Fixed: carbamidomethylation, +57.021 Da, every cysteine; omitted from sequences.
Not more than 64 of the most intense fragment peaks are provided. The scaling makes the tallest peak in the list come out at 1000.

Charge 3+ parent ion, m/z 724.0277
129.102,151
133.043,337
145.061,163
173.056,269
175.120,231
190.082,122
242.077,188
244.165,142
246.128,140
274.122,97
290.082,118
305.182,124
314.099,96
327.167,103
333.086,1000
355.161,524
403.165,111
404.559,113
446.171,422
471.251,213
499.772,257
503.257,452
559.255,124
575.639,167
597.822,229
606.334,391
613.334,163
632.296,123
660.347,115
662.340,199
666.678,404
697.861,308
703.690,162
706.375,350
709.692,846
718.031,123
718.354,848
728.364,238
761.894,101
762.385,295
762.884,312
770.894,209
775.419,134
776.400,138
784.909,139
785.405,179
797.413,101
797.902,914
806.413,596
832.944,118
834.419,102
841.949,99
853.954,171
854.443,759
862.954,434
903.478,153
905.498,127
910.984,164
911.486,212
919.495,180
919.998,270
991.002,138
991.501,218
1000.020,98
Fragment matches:
175.12 y1
503.26 y5
632.30 y6
499.77 y9++
606.33 y11++
706.38 y13++
770.89 y14++
806.41 y15++
862.95 y16++
575.64 y16+++
919.50 y17++
613.33 y17+++
666.68 y18+++
173.06 b1
333.09 b2
446.17 b3
559.26 b4
834.42 b14++
597.82 y11-NH3++
662.34 y12-NH3++
697.86 y13-NH3++
761.89 y14-H2O++
762.39 y14-NH3++
797.41 y15-H2O++
797.90 y15-NH3++
853.95 y16-H2O++
854.44 y16-NH3++
910.98 y17-NH3++
991.00 y18-NH3++
145.06 a1
718.03 p-H2O+++
718.35 p-NH3+++
246.13 int. CL-CO
274.12 int. CL
133.04 imm(C(cam))
762.88 y14-NH3++ M+1
911.49 y17-NH3++ M+1
920.00 y17++ M+1
991.50 y18-NH3++ M+1
Putative IDs:
1) (carb)-ECLLAEAEGRPLREPGSSR, probability 99%
PTMs: carbamylation on the N-terminus | Error: +0.7 ppm | Share of listed intensity explained: 72% | Bond coverage: 11 of 18 | Source protein: Regulator of G-protein signaling 14 (RGS14, O43566)

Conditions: The analysed material came from Homo sapiens. Sample conditions: clinical group: histologically normal; time: adult; material: CD4+ T cells; extract: basic reversed-phase peptide fractionation; method: basic reversed-phase fractionation, LTQ Orbitrap Elite; fraction: 18. The protein sample was treated with trypsin for digestion. Acquired with HCD fragmentation.